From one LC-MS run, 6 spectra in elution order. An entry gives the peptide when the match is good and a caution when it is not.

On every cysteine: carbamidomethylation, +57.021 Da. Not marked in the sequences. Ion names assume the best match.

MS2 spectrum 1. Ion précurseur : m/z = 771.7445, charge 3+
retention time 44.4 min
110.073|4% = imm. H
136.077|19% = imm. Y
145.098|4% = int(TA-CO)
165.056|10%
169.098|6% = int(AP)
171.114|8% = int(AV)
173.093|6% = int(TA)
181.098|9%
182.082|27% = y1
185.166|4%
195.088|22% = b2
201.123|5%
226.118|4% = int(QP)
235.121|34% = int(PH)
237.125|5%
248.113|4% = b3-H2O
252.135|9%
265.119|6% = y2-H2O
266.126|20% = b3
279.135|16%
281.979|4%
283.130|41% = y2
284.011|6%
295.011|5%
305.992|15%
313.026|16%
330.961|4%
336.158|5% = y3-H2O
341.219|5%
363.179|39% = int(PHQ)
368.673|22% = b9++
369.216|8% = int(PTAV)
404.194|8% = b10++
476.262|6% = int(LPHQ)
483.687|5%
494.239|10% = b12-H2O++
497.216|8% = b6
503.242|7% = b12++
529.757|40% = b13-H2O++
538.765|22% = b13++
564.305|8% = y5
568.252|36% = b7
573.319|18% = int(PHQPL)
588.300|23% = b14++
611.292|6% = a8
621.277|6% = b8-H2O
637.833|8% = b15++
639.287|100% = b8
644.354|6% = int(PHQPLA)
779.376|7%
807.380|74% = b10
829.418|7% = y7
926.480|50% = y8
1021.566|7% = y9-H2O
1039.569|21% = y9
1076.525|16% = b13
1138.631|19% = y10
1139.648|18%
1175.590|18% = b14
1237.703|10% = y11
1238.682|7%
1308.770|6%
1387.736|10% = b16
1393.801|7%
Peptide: GHASSGAAPAPTAVVLPHQPLATY (0.99)
Precursor error: +8.8 ppm | Protein's organism: Homo sapiens

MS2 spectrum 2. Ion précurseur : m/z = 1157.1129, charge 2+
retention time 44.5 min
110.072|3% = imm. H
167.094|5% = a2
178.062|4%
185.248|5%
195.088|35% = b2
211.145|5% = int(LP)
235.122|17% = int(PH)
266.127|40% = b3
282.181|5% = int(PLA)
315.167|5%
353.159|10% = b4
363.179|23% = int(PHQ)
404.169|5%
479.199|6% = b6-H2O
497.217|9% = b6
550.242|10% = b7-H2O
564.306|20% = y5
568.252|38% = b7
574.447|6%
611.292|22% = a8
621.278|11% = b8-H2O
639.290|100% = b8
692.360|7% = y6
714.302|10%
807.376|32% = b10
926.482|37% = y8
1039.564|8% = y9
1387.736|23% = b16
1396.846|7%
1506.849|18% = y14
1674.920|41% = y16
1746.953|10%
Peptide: GHASSGAAPAPTAVVLPHQPLATY (0.90)
Precursor error: +8.6 ppm | Protein's organism: Homo sapiens

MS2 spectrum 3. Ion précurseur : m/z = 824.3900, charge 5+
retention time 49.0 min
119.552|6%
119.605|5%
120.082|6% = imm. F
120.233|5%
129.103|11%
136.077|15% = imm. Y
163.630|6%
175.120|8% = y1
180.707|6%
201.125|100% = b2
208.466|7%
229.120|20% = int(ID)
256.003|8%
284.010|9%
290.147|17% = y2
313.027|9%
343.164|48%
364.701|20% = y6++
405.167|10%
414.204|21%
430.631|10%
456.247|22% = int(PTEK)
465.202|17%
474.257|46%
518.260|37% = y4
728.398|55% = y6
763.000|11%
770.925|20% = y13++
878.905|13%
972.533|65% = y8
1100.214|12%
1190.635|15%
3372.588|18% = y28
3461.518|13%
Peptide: SIDSVEDHLAWSKDIN[Deamidated]AYNCEEPTEKLPFPIIDDR (0.40); SIDSVEDHLAWSKDINAYN[Deamidated]CEEPTEKLPFPIIDDR (0.30); SIDSVEDHLAWSKDINAYNCEEPTEKLPFPIIDDR selected as M+1 (0.20)
Protein's organism: Homo sapiens

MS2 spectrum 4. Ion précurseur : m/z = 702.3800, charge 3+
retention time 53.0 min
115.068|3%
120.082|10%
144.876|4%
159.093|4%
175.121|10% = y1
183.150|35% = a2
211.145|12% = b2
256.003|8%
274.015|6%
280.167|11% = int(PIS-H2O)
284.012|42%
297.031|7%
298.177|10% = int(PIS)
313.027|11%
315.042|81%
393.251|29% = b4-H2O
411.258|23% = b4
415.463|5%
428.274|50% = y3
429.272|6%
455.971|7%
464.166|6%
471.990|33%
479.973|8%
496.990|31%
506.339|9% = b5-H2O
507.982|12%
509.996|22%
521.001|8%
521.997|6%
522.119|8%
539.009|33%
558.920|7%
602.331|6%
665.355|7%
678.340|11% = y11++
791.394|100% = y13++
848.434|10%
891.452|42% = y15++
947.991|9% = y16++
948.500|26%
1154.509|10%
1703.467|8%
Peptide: LPISIPEPVLQDMEDPRR (0.90)
Precursor error: +9.3 ppm | Protein's organism: Homo sapiens

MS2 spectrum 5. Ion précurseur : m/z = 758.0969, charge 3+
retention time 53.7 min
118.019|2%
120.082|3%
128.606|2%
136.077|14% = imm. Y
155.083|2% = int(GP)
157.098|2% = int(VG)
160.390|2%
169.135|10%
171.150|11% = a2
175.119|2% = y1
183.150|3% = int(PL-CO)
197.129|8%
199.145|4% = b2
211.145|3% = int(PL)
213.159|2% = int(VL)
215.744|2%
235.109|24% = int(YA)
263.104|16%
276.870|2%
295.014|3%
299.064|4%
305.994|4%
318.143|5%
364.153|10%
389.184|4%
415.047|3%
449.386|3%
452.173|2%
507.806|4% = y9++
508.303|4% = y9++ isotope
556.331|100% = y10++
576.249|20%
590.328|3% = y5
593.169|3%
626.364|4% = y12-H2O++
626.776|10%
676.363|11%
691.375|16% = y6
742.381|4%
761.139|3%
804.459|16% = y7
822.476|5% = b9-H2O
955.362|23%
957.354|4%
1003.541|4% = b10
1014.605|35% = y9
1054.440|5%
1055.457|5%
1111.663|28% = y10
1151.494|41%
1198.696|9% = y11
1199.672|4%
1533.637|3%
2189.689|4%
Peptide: VVGPSSVLTYASPPLITNVTTR (0.90)
Precursor error: +9.4 ppm | Protein's organism: Homo sapiens

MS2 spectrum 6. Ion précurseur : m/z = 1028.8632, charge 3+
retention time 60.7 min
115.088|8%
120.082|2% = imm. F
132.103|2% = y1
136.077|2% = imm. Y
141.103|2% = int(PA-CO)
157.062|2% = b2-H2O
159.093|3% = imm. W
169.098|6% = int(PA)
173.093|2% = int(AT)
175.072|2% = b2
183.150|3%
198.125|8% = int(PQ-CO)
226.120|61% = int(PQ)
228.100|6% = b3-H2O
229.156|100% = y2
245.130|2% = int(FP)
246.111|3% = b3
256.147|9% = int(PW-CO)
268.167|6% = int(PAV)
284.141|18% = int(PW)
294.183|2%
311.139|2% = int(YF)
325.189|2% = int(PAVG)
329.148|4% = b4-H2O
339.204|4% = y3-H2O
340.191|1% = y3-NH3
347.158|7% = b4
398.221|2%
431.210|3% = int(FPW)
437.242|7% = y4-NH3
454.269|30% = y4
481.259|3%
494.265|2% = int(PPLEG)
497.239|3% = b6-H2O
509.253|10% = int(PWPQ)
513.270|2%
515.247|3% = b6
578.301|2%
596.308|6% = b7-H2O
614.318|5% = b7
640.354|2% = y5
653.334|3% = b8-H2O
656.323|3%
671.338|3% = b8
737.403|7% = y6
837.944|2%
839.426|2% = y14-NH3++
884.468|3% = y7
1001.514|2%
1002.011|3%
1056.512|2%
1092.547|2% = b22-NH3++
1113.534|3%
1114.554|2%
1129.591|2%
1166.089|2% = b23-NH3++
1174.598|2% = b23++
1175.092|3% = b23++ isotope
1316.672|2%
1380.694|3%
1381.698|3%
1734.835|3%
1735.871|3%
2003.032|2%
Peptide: SSATPAVGPPLEGPEHQAPLTYFPWPQPL (0.90)
Precursor error: +9.2 ppm | Protein's organism: Homo sapiens

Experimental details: Organism of origin: Homo sapiens. Fragment ions were generated by HCD.